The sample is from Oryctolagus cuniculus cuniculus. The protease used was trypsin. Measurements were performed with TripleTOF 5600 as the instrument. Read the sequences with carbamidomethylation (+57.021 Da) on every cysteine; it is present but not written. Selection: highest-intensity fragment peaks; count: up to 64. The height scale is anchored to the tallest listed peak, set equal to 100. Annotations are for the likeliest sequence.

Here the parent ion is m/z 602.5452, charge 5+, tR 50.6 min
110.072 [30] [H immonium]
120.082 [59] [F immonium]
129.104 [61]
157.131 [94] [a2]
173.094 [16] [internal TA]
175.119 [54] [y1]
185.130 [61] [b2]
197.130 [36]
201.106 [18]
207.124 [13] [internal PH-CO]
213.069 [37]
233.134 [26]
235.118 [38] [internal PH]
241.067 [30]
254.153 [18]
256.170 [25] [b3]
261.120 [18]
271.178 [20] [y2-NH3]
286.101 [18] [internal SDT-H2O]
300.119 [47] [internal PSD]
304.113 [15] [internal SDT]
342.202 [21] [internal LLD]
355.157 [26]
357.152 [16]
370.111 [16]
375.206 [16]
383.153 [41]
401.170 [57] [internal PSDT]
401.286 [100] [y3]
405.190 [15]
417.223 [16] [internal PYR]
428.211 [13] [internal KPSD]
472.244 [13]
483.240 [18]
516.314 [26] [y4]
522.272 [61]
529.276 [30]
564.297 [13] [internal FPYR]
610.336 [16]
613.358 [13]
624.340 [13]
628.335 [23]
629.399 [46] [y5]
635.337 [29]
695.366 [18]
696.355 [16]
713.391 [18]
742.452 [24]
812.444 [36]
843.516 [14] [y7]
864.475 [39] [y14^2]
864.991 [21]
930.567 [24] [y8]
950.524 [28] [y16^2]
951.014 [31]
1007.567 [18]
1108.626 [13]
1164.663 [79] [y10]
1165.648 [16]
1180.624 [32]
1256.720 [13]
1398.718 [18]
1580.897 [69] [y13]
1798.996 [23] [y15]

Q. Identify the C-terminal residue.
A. Arginine, R.

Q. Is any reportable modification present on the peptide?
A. No.

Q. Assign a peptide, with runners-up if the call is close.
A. AIALKPSDTVLTAFPYRPHSTLLDLLR - confident, 99%

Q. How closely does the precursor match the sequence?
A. Theoretical m/z 602.5445; mass error +1.2 ppm.

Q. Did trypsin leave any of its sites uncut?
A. Missed cleavages: none.